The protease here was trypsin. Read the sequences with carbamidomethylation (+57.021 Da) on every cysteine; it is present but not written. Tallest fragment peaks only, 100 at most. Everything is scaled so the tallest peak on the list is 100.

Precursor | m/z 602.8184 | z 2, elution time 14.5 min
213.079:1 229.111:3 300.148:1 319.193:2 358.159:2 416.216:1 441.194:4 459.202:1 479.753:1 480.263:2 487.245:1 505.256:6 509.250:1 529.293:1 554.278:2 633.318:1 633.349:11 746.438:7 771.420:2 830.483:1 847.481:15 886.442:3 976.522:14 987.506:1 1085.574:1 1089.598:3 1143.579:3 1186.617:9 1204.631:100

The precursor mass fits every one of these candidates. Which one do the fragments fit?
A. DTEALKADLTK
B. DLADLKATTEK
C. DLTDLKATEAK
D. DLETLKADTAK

The answer is DLETLKADTAK, option D.

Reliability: 99%
Annotated peaks: y3 = 319.19 | y5 = 505.26 | y6 = 633.35 | y7 = 746.44 | y8 = 847.48 | y9 = 976.52 | y10 = 1089.60 | b3 = 358.16 | b4 = 459.20 | b7 = 771.42 | b8 = 886.44 | b9 = 987.51 | y4-18 = 416.22 | y5-18 = 487.25 | y9-18^2 = 479.75 | b4-18 = 441.19 | b5-18 = 554.28 | prec = 1204.63